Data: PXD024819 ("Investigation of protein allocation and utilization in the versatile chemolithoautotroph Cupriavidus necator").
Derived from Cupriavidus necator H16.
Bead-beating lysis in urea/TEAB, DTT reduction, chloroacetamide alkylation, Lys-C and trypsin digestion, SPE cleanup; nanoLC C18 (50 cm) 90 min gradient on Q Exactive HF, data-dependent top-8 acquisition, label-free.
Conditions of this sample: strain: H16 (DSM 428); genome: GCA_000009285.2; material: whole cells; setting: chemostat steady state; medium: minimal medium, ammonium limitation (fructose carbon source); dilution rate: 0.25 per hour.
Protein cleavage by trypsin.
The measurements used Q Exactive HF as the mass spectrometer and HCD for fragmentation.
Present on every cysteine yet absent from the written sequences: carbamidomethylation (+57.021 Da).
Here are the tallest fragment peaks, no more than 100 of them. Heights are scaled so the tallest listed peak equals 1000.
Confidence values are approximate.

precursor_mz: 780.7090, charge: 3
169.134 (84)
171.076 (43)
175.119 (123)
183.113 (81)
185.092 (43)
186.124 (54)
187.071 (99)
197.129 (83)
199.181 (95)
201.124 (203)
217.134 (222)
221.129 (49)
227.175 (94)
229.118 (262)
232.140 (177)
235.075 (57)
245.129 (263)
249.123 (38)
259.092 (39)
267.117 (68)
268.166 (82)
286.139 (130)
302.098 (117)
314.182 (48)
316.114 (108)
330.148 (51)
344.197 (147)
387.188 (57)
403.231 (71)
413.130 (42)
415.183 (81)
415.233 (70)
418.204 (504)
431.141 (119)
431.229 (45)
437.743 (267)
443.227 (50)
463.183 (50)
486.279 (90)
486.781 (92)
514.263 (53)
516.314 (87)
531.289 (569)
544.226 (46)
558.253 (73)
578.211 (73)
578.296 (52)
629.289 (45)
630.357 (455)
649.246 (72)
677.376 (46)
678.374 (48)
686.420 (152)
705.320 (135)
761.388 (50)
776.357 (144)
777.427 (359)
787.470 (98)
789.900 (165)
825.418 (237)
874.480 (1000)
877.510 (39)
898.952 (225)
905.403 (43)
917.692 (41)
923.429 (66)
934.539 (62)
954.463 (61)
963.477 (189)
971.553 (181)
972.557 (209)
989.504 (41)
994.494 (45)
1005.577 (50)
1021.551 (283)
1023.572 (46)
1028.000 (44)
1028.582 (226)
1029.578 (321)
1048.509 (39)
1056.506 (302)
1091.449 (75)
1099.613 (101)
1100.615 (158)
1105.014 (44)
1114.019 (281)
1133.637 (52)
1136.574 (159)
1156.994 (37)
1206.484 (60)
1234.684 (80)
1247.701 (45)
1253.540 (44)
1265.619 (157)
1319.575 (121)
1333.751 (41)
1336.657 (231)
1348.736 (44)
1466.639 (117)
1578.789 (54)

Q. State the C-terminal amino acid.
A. Arginine (R)

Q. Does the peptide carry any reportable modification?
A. The answer is no.

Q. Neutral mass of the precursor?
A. From (m/z − 1.00728) × 3 we get 2339.105 Da.

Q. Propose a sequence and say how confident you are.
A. IDGEEFAGGKAEDFPFVLGEGR, 0.99

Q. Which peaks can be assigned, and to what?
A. 175.119 -> y1+, 186.124 -> int. GK, 187.071 -> int. GE, 201.124 -> a2+, 217.134 -> int. FP-CO, 229.118 -> b2+, 232.140 -> y2+, 245.129 -> int. FP, 259.092 -> int. EE, 286.139 -> b3+, 302.098 -> int. DGE, 314.182 -> int. AGGK, 316.114 -> int. GEE, 344.197 -> int. PFV, 387.188 -> a4+, 415.183 -> b4+, 418.204 -> y4+, 431.141 -> int. DGEE, 437.743 -> y8++, 463.183 -> int. GEEF, 514.263 -> y5-NH3+, 531.289 -> y5+, 544.226 -> b5+, 630.357 -> y6+, 761.388 -> y14++, 777.427 -> y7+, 789.900 -> y15++, 825.418 -> y16++, 874.480 -> y8+, 898.952 -> y17++, 954.463 -> y18-H2O++, 963.477 -> y18++, 1021.551 -> y9+, 1028.000 -> y19++, 1056.506 -> y20++, 1105.014 -> y21-H2O++, 1114.019 -> y21++, 1136.574 -> y10+, 1265.619 -> y11+, 1319.575 -> b13+, 1336.657 -> y12+, 1466.639 -> b14+, 1578.789 -> y15+